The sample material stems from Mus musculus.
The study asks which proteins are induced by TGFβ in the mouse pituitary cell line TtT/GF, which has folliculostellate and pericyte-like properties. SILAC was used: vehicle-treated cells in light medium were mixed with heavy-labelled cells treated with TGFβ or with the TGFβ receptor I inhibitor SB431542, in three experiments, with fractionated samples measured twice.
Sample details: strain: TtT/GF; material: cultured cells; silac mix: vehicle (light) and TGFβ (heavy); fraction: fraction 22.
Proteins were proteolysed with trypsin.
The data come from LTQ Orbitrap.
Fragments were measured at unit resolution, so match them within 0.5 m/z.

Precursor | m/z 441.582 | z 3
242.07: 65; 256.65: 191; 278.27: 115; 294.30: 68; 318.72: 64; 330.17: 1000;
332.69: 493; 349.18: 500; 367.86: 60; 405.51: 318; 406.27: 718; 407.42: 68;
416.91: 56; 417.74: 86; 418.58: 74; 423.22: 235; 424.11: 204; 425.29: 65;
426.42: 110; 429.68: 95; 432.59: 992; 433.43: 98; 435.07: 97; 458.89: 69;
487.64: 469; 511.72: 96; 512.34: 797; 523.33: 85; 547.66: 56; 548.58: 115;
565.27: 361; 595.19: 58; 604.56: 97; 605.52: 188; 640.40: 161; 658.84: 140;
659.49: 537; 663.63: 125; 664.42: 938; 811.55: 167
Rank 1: K(+6.02)APDFVFYAPR(+6.02) 0.99
Elemental formula: C52[13C]12H91N15O15 | Calculated monoisotopic mass: 1321.7222 Da | Intensity explained: 63% | Bonds covered: 6 of 10 | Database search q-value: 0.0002 | Neutral mass: 1321.724 Da | Order not shown by the fragments: A2-F5, P10-R11
Ions assigned:
242.07: 65 "?"; 256.65: 191 "y4^2"; 278.27: 115 "y2"; 294.30: 68 "?"; 318.72: 64 "?"; 330.17: 1000 "y5^2";
332.69: 493 "b6^2"; 349.18: 500 "y3"; 367.86: 60 "?"; 405.51: 318 "?"; 406.27: 718 "b7^2"; 407.42: 68 "?";
416.91: 56 "?"; 417.74: 86 "?"; 418.58: 74 "?"; 423.22: 235 "?"; 424.11: 204 "?"; 425.29: 65 "?";
426.42: 110 "?"; 429.68: 95 "?"; 432.59: 992 "?"; 433.43: 98 "?"; 435.07: 97 "?"; 458.89: 69 "?";
487.64: 469 "b8^2"; 511.72: 96 "?"; 512.34: 797 "y4"; 523.33: 85 "b9^2"; 547.66: 56 "?"; 548.58: 115 "?";
565.27: 361 "b5"; 595.19: 58 "y10^2"; 604.56: 97 "?"; 605.52: 188 "?"; 640.40: 161 "?"; 658.84: 140 "?";
659.49: 537 "y5"; 663.63: 125 "?"; 664.42: 938 "b6"; 811.55: 167 "b7"